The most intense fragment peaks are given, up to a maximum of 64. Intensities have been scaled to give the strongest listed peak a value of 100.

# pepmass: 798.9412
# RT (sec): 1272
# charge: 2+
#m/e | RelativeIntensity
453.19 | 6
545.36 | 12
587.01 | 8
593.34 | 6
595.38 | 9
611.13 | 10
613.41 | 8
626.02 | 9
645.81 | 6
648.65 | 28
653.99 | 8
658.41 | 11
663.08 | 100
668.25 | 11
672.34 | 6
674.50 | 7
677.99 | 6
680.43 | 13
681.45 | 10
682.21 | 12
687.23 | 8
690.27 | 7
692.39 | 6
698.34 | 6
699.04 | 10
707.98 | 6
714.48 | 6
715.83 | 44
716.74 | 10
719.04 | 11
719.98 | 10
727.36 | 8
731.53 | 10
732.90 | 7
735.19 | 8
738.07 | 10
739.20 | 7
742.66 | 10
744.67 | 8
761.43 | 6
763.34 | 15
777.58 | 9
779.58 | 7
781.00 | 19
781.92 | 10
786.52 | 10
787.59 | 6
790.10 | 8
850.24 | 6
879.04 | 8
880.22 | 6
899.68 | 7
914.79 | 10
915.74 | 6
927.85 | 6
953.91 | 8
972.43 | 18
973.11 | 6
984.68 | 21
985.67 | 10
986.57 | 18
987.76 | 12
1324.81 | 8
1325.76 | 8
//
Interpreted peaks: {"y5": 545.36, "y6 +I": 658.41, "y7 +Q": 786.52, "y8 +L": 899.68, "y9 +S": 986.57, "y12 +PQL": 1324.81, "y12++": 663.08, "b8": 698.34, "b7-H2O": 593.34, "b8-H2O": 680.43, "p-H2O++": 790.10, "y7 M+1": 787.59, "y9 M+1": 987.76, "y12 M+1": 1325.76}
Top candidate: GSGAPQLSLQIGDVVR, good
Calculated mass: 1595.8631 Da
Precursor mass error: +3.0 ppm
Intensity explained: 31%
Protein's organism: Homo sapiens
Stretches of unproven order: G1-A4, P5-L7, G12-R16

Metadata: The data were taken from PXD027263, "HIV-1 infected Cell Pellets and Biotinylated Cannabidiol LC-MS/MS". Taxonomy: Homo sapiens. The study asks whether cannabidiol (CBD) acts on autophagy in HIV-1 infected myeloid cells. Lysates of HIV-1 infected U1 monocytes and PMA-differentiated U1 macrophages were pulled down with biotinylated CBD or D-biotin control on streptavidin beads, washed at low (TNE50) or high (TNE300) salt, and bound proteins were identified by LC-MS/MS. Experimental condition: strain: U1 (HIV-1 infected promonocytic cell line); material: cell lysate, PMA-differentiated monocyte-derived macrophages; treatment: biotinylated cannabidiol bait; extract: streptavidin pull-down, low salt wash (TNE50 + 0.1% NP40). The sample was digested using trypsin. Data were collected with CID fragmentation on Orbitrap Fusion. Fragment m/z values are accurate only to about 0.5.